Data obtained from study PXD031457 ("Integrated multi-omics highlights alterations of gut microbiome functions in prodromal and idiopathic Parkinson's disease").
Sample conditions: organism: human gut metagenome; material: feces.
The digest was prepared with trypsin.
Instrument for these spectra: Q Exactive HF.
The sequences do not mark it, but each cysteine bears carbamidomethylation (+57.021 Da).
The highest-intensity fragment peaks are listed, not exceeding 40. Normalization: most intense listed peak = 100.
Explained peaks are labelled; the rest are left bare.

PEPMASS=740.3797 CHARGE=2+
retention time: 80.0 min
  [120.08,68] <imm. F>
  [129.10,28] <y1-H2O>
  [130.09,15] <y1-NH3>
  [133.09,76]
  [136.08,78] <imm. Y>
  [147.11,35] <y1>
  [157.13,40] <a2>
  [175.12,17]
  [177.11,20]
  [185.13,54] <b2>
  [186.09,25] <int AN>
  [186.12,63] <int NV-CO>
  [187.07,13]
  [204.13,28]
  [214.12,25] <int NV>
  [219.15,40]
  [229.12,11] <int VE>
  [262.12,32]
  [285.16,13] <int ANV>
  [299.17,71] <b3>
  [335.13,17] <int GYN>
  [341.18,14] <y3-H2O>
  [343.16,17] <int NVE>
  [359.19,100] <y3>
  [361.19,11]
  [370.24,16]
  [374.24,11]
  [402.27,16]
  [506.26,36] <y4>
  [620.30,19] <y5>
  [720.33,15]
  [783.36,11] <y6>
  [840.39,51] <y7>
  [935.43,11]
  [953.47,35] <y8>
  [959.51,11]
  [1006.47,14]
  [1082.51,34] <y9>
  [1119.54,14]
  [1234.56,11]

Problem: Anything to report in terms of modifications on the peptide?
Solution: Negative.

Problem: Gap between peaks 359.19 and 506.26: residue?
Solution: Gap: 147.07 | Match: phenylalanine (F) | Residue mass: 147.07

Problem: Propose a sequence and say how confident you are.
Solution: IANVELGYNFPDK 99%
Apparently also in the isolation window: VFDCEEDAIAAIK, charge 2, m/z 740.85; its peaks: y4 402.27, y9 959.51, y10 1119.54, y11 1234.56